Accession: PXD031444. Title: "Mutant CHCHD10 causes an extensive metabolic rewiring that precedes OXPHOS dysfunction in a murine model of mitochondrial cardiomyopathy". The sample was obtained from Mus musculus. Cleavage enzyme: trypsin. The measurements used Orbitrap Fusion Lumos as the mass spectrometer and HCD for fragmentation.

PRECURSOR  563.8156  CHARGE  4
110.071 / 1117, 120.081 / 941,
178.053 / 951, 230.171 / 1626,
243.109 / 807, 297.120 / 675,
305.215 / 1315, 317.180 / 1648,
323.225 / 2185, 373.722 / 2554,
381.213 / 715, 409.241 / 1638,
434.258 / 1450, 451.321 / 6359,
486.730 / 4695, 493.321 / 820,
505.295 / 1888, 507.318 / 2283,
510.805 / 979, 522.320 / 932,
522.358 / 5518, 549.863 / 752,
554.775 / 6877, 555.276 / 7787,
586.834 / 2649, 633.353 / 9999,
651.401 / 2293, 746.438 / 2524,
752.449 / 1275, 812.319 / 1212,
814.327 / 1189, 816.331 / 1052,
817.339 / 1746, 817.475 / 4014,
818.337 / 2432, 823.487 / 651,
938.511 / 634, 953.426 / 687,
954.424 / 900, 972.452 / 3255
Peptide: (+304.21)-EAQLALGNAAADATEAK(+304.21)
Conf.: firm
Chemical formula: C84[13C]14H164N22[15N]4O33; Error: +1.2 ppm; Cleavages seen: 11 of 16; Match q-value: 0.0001; From protein: Laminin subunit gamma-1 (Lamc1, P02468); Location: 1405-1421; Species: Mus musculus; Measured neutral mass: 2251.233 Da; Residues whose order the peaks leave open: L6-A11
Annotated peaks: internal GNA 243.109; intact tag 305.215; b1 434.258; y1 451.321; b2 505.295; y2 522.358; b3 633.353; y3 651.401; b4 746.438; y4 752.449; b5 817.475; y5 823.487; y6 938.511